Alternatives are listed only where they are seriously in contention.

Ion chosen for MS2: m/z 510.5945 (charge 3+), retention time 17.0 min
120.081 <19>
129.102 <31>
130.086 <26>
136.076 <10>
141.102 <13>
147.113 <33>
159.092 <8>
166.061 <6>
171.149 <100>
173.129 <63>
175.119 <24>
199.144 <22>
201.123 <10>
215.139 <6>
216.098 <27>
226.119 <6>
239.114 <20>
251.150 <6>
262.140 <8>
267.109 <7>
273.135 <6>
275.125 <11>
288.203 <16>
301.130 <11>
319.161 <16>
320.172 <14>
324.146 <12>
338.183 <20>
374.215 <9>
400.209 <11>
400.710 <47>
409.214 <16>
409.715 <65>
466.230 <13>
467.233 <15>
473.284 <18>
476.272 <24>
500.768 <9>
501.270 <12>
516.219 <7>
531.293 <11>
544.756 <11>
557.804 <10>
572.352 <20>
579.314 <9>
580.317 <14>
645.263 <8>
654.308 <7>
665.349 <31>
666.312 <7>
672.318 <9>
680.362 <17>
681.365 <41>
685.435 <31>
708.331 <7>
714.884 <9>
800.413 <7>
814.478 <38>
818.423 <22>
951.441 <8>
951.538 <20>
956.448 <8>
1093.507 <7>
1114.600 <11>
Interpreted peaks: 129.102: y1-H2O, 130.086: y1-NH3, 147.113: y1, 171.149: a2, 199.144: b2, 476.272: y4, 544.756: y9²⁺, 666.312: y12²⁺, 951.441: y8
Hits:
1. VVTAAHC(+57.02)LDSLSEK | 90%
PTMs: carbamidomethylation on C7; Chemical formula: C64H108N18O23S; Bond coverage: 5 of 13; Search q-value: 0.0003; From protein: Ovochymase-1 (OVCH1, Q7RTY7); Location: 82-95; Taxon: Homo sapiens; Measured neutral mass: 1528.762 Da; Stretches of unproven order: T3-A5, C7-S10, L11-E13
Probable second peptide in the scan: VVSQYHELVVQAR, 3+, precursor 509.95. Ions: 175.119: y1, 374.215: y3, 473.284: y4, 572.352: y5, 685.435: y6, 814.478: y7, 951.538: y8, 1114.600: y9

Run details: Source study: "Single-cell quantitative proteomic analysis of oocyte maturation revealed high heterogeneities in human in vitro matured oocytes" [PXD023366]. The sample was obtained from Homo sapiens. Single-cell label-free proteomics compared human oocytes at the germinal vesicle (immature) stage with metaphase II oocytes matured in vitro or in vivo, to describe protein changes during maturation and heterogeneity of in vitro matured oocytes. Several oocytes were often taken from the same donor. Conditions of this sample: material: oocyte (single cell); time: metaphase II; treatment: in vitro maturation. The digesting enzyme was trypsin. Fragment spectra were generated by HCD and measured on Q Exactive HF.